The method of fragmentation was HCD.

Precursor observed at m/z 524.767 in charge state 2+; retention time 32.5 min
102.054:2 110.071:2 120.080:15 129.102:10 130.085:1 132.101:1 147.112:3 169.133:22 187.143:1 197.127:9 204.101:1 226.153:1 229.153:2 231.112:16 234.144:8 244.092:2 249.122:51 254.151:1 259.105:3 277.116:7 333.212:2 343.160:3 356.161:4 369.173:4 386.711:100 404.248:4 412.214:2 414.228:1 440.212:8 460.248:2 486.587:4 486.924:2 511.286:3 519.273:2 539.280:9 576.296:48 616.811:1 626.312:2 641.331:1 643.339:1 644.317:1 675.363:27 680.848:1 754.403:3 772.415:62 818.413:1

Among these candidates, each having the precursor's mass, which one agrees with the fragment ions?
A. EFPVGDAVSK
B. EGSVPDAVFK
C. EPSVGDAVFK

Option A, EFPVGDAVSK.

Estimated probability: 99%
Assigned peaks: 147.112 = y1; 234.144 = y2; 333.212 = y3; 404.248 = y4; 519.273 = y5; 576.296 = y6; 675.363 = y7; 772.415 = y8; 386.711 = y8 2+; 460.248 = y9 2+; 277.116 = b2; 129.102 = y1-H2O; 130.085 = y1-NH3; 754.403 = y8-H2O; 259.105 = b2-H2O; 356.161 = b3-H2O; 102.054 = a1; 249.122 = a2; 169.133 = internal-PV-CO; 197.127 = internal-PV; 244.092 = internal-GDA; 254.151 = internal-PVG; 343.160 = internal-VGDA; 369.173 = internal-PVGD; 440.212 = internal-PVGDA; 539.280 = internal-PVGDAV; 120.080 = immonium F